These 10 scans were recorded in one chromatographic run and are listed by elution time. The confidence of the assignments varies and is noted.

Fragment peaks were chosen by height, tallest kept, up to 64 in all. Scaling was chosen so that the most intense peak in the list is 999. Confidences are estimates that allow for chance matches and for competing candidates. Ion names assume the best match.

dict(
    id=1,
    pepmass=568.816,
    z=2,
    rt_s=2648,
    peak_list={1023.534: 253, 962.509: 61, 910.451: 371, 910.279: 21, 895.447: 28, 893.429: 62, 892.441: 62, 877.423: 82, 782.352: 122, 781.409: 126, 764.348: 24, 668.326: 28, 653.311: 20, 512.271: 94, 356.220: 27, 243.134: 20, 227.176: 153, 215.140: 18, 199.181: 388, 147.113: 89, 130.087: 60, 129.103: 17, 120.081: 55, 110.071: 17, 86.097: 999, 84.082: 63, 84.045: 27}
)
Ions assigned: 147.11: y1 +K, 668.33: y5, 781.41: y6 +L, 910.45: y7 +E, 1023.53: y8 +L, 512.27: y8++, 227.18: b2 +IL, 356.22: b3 +E, 877.42: b7, 129.10: y1-H2O, 130.09: y1-NH3, 892.44: y7-H2O, 893.43: y7-NH3, 199.18: a2, 215.14: int LE-CO, 243.13: int LE, 84.05: E-H2O immonium, 84.08: K-NH3 immonium, 86.10: L/I immonium
Proposed sequence: ILELEEQLK with a sodium ion in place of a proton (+21.982 Da) (unlocalised)
How sure: 90%

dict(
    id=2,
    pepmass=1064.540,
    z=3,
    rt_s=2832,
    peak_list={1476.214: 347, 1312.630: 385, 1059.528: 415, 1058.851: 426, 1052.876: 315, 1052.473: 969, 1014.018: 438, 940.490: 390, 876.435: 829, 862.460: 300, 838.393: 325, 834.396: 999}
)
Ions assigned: 834.40: y7, 1052.47: y8 +W[Dioxidation], 1312.63: y10 +FL, 838.39: y13++ +PHE, 940.49: b16++, 1014.02: b17++ +F, 1058.85: precursor-NH3+++
Proposed sequence: IKELESSRPVETFPHEFLW[Dioxidation]TEEVNSR
How sure: 40%
Could also be: another sequence or form, probability 60%

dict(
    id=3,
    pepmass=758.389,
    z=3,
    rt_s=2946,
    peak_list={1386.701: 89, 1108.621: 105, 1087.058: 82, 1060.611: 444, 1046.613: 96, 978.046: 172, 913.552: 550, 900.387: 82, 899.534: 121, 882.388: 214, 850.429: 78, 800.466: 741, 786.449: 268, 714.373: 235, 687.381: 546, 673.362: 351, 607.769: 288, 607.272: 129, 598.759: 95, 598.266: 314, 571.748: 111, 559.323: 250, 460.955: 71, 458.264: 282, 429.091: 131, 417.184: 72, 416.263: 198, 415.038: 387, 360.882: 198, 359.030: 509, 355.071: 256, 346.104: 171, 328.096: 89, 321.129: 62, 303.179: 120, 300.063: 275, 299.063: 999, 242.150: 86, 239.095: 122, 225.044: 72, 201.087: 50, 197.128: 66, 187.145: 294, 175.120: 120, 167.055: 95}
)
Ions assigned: 175.12: y1 +R, 303.18: y2 +Q, 416.26: y3 +I, 559.32: y4 +E[Methyl], 687.38: y5 +Q, 800.47: y6 +L, 913.55: y7 +L, 1060.61: y8 +F, 900.39: b8, 571.75: b10++ +QN, 607.27: b11++ +A, 346.10: b3-H2O, 882.39: b8-H2O, 598.27: b11-H2O++, 598.76: b11-NH3++, 242.15: int LQ
Proposed sequence: ESM[Oxidation]VAHQTQNAFLLQE[Methyl]IQR
How sure: 90%
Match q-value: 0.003

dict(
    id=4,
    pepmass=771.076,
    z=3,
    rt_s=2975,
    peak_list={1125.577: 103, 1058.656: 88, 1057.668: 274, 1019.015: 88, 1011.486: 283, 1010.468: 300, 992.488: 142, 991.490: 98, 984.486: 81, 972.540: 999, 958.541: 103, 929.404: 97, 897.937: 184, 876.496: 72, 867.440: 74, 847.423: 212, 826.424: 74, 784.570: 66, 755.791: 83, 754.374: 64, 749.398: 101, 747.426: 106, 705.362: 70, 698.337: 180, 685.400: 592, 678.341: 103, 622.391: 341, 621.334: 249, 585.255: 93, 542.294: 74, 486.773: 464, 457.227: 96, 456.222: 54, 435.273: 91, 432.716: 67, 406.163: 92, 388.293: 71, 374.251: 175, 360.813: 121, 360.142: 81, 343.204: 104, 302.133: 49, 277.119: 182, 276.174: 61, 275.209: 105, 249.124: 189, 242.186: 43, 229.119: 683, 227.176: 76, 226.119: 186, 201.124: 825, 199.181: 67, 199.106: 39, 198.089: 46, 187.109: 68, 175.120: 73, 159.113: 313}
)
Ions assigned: 275.21: y2 +KK, 388.29: y3 +I, 747.43: y6 +TEE, 972.54: y8 +PQ, 486.77: y8++, 229.12: b2 +DL, 457.23: b4 +VE, 847.42: b7 +FKD, 542.29: y9-NH3++, 201.12: a2, 226.12: int QP, 242.19: int IK, 249.12: int EF-CO, 276.17: int FK, 277.12: int EF, 360.14: int TEE, 585.26: int PQTEE, 698.34: int PQTEEI
Proposed sequence: DLVEFKDYLSQPQTEEIKK as its M+1 isotope
How sure: 85%
Could also be: another sequence or form, probability 15%
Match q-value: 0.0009

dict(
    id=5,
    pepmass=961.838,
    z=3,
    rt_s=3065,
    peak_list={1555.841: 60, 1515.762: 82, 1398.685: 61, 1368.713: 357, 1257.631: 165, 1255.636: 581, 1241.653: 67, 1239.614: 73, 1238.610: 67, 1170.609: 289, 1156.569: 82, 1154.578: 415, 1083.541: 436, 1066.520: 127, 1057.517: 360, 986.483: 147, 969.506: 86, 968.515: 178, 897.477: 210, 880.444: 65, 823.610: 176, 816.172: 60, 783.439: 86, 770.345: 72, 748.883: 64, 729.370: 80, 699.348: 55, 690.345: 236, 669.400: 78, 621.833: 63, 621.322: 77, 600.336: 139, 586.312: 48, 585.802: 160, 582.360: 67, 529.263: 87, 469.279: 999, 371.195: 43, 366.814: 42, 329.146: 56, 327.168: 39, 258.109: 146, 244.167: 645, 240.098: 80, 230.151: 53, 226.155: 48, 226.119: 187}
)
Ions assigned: 244.17: y2 +PK, 469.28: y4 +PQ, 582.36: y5 +L, 669.40: y6 +S, 783.44: y7 +N, 897.48: y8 +N, 968.52: y9 +A, 1083.54: y10 +D, 1154.58: y11 +A, 1255.64: y12 +T, 1368.71: y13 +I, 230.15: b2 +TK, 600.34: b5 +EQI, 729.37: b6 +E, 986.48: b8 +QE, 1057.52: b9 +A, 529.26: b9++, 1170.61: b10 +I, 585.80: b10++, 1241.65: b11 +A, 621.32: b11++, 226.16: y2-H2O, 880.44: y8-NH3, 1066.52: y10-NH3, 1238.61: y12-NH3, 1398.69: b13-NH3, 699.35: b13-H2O++, 748.88: b14-H2O++, 226.12: int PQ, 240.10: int EQ-H2O, 258.11: int EQ, 329.15: int QEA, 371.20: int EQI, 1239.61: y12-NH3 isotope
Proposed sequence: TKEQIEQEAIASSVITADANNSLPQPK as its M+1 isotope
How sure: 99%
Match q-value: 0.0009

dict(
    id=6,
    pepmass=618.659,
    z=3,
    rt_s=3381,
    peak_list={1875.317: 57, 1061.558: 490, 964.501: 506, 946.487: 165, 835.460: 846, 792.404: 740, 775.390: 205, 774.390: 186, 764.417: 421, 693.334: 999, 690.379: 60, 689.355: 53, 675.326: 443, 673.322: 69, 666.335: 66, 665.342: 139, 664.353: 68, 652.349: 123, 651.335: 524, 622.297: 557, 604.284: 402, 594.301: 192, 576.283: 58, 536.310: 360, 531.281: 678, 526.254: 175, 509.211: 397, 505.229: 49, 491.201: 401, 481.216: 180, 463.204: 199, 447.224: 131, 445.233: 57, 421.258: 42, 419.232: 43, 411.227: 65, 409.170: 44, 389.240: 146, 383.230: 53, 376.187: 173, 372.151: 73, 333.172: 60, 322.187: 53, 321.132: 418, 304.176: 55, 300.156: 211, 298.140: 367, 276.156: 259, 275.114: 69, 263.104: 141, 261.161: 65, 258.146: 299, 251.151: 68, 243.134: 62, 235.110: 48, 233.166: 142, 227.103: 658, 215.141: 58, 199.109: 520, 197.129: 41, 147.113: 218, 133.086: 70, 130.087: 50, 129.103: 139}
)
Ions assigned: 147.11: y1 +K, 276.16: y2 +E, 389.24: y3 +L, 536.31: y4 +F, 651.34: y5 +D, 764.42: y6 +I, 835.46: y7 +A, 964.50: y8 +E, 1061.56: y9 +P, 531.28: y9++, 372.15: b3 +ENQ, 509.21: b4 +H, 622.30: b5 +L, 693.33: b6 +A, 792.40: b7 +V, 445.23: b8++ +P, 129.10: y1-H2O, 130.09: y1-NH3, 258.15: y2-H2O, 946.49: y8-H2O, 491.20: b4-H2O, 604.28: b5-H2O, 675.33: b6-H2O, 774.39: b7-H2O, 481.22: a4, 594.30: a5, 665.34: a6, 197.13: int VP, 199.11: int PE-CO, 215.14: int LE-CO, 227.10: int PE, 233.17: int FL-CO, 235.11: int DF-CO, 243.13: int LE, 251.15: int HL, 261.16: int FL, 263.10: int DF, 298.14: int PEA, 300.16: int AID, 322.19: int HLA, 376.19: int IDF, 411.23: int PEAI, 421.26: int HLAV, 447.22: int AIDF, 505.23: int DFLE, 526.25: int PEAID, 673.32: int PEAIDF, 775.39: b7-H2O isotope
Proposed sequence: ENQHLAVPEAIDFLEK as its M+1 isotope
How sure: 99%
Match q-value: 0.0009

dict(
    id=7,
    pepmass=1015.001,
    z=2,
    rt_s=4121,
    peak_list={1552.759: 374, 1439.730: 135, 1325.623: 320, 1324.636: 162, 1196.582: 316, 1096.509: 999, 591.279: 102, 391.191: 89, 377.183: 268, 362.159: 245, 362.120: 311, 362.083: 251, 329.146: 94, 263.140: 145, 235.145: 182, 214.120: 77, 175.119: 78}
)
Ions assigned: 175.12: y1 +R, 391.19: y3 +TD, 1096.51: y9, 263.14: b2 +YV, 377.18: b3 +N, 591.28: b5 +VD, 235.15: a2, 214.12: int VN, 329.15: int NVD
Proposed sequence: YVNVDIEVPAFNFETDR as its M+1 isotope
How sure: 99%
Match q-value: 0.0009

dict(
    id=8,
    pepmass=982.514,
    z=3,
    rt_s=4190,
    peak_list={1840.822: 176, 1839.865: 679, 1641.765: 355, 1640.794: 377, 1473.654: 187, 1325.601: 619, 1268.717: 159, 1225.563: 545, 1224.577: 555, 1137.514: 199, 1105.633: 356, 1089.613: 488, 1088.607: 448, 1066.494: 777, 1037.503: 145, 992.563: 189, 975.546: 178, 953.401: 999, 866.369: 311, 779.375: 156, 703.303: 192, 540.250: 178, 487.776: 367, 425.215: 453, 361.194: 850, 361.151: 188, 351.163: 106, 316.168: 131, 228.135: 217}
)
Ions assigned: 425.22: y3 +SYR, 540.25: y4 +D, 703.30: y5 +Y, 866.37: y6 +Y, 953.40: y7 +S, 1066.49: y8 +L, 1137.51: y9 +A, 1224.58: y10 +S, 1325.60: y11 +T, 228.14: b2 +QV, 992.56: b10, 1105.63: b11 +I, 487.78: b10-H2O++, 1088.61: b11-NH3, 316.17: int PAF, 1089.61: b11-NH3 isotope
Proposed sequence: QVASISVLHGIPTPAFTSALSYYDSYR as its M+2 isotope
How sure: 90%
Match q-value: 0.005

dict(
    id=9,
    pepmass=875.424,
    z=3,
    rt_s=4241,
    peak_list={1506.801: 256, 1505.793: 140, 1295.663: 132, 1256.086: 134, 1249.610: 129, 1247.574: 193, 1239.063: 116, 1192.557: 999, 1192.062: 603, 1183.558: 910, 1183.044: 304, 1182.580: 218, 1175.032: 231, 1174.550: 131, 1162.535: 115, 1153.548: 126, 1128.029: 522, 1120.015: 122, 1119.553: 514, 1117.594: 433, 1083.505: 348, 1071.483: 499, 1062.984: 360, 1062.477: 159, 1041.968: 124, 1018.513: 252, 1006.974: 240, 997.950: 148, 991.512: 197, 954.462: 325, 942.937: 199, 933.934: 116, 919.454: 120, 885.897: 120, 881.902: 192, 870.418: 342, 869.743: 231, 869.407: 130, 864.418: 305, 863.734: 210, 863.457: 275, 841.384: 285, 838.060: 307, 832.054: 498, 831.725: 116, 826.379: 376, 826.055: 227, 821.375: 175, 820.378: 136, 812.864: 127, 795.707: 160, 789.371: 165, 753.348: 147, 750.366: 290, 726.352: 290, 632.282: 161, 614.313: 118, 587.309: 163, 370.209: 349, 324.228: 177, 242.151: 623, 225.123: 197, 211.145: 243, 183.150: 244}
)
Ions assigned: 587.31: y4, 750.37: y5 +Y, 863.46: y6 +L, 991.51: y7 +Q, 821.38: y12++, 885.90: y13++ +E, 1006.97: y15++ +EL, 1071.48: y16++ +E, 1128.03: y17++ +I, 1192.06: y18++ +Q, 1256.09: y19++ +Q, 242.15: b2 +IQ, 370.21: b3 +Q, 812.86: y12-NH3++, 933.93: y14-NH3++, 997.95: y15-H2O++, 1062.48: y16-H2O++, 1062.98: y16-NH3++, 1183.04: y18-H2O++, 1183.56: y18-NH3++, 1247.57: y19-NH3++, 225.12: b2-NH3, 869.41: precursor-H2O+++, 869.74: precursor-NH3+++, 1192.56: y18++ isotope
Proposed sequence: IQQIEELENQLEQQLYQFHR with a calcium ion in place of two protons (+37.947 Da); the site is not settled
How sure: 90%

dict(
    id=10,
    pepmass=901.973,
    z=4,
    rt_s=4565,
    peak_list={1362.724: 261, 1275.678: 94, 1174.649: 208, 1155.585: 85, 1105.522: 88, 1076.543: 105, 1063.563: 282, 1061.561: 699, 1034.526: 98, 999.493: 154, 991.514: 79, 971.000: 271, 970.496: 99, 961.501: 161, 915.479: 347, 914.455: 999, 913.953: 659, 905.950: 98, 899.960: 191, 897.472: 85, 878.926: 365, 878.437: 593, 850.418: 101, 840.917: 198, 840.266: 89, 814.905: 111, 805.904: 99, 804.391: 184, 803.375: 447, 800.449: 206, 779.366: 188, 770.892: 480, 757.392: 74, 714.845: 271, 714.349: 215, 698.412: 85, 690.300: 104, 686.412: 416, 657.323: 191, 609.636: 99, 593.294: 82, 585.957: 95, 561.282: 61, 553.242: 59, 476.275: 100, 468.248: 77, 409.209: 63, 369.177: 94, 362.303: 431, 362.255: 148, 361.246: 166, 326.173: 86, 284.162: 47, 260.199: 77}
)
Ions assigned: 260.20: y2 +IK, 361.25: y3 +T, 476.28: y4 +D, 686.41: y6 +PL, 800.45: y7 +N, 1061.56: y9 +FN, 1174.65: y10 +L, 1275.68: y11 +T, 1362.72: y12 +S, 553.24: b6, 690.30: b7 +H, 803.38: b8 +L, 999.49: b10 +PV, 593.29: b11++ +W, 657.32: b12++ +Q, 714.35: b13++ +N, 770.89: b14++ +L, 878.44: b17++ +SAG, 585.96: b17+++, 913.95: b18++ +A, 609.64: b18+++, 970.50: b19++ +I, 1034.53: b21++ +AG, 897.47: y8-NH3, 915.48: y18-NH3++, 805.90: b15-NH3++, 840.92: b16-H2O++, 961.50: b19-H2O++, 1076.54: b22-NH3++, 1155.59: b24-NH3++, 326.17: int PLD, 714.85: b13++ isotope, 914.46: b18++ isotope, 971.00: b19++ isotope
Proposed sequence: GGDHSVHLPVWQNLSAGAIAGTASTLFNNPLDTIK as its M+3 isotope
How sure: 98%

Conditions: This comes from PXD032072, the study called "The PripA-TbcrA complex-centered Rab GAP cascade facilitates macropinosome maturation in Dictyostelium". The sample under study is from Dictyostelium discoideum. Digest: trypsin. Fragmentation by HCD; spectra measured on Q Exactive.